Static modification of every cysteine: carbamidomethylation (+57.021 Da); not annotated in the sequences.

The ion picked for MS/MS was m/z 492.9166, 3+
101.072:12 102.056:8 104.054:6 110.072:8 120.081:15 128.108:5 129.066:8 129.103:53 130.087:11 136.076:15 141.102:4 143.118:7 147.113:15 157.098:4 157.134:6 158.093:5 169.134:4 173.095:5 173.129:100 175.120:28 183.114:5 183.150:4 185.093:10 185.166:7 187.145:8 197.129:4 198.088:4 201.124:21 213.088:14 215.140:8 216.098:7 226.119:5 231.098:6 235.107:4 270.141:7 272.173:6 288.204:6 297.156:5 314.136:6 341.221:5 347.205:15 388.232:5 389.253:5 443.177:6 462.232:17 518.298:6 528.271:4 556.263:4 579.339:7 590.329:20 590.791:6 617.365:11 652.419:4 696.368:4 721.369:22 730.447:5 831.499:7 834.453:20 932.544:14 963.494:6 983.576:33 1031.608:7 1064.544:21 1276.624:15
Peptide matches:
  SLPDTELMKDTAR [0.99]
Molecular formula: C61H105N17O23S
Share of listed intensity explained: 49%
Cleavages seen: 9 of 12
Protein: Proliferation marker protein Ki-67 (MKI67, P46013)
Order not shown by the fragments: S1-L2, P3-D4, T11-A12
Fragment annotation: 175.120 y1 +R, 347.205 y3 +TA, 462.232 y4 +D, 590.329 y5 +K, 721.369 y6 +M, 834.453 y7 +L, 963.494 y8 +E, 1064.544 y9 +T, 1276.624 y11 +PD, 201.124 b2 +SL, 158.093 y1-NH3, 183.114 b2-H2O, 173.129 a2, 185.093 int(PD-CO), 213.088 int(PD), 231.098 int(TE), 314.136 int(PDT), 443.177 int(PDTE), 556.263 int(PDTEL), 102.056 imm E, 104.054 imm M

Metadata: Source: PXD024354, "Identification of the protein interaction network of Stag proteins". organism=Homo sapiens. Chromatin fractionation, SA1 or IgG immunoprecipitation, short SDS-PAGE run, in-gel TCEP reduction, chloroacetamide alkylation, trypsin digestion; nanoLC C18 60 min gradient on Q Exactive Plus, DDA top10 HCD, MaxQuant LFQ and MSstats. The sample: strain: HCT116 RAD21-mAID-mClover OsTIR1; material: chromatin-bound protein immunoprecipitate. Digestion of the proteins employed trypsin. These are deconvoluted peaks, so an ion of higher charge, the precursor included, can appear at its 1+ m/z.